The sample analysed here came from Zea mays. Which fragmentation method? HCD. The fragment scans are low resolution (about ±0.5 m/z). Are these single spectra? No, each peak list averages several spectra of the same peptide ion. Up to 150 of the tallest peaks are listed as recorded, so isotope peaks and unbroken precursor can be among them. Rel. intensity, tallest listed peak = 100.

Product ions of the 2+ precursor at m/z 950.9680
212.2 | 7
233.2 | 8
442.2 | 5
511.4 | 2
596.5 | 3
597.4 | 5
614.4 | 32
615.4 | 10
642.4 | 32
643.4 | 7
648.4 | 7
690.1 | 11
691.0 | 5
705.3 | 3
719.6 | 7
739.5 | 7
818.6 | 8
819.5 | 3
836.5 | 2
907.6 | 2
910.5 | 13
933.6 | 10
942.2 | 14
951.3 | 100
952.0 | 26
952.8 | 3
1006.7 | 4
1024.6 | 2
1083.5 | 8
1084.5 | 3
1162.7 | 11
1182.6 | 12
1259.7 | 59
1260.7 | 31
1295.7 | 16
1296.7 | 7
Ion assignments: y7 = 719.6; y8 +V = 818.6; y9 +D = 933.6; y12 +GGD = 1162.7; y13 +P = 1259.7; b5 = 642.4; b6 +P = 739.5; b10 = 1083.5; b11 +V = 1182.6; b12 +L = 1295.7; b12++ = 648.4; y14-H2O++ = 690.1; b8-NH3 = 836.5; a2 = 233.2; a5 = 614.4; precursor-H2O++ = 942.2; b5 isotope = 643.4; y8 isotope = 819.5; b10 isotope = 1084.5; y13 isotope = 1260.7; b12 isotope = 1296.7
Best hit: FLEDHPGGDDVLLSSTAK - fairly confident
Calculated mass: 1899.9214 Da | Residues whose order the peaks leave open: F1-H5, G7-D9, L13-K18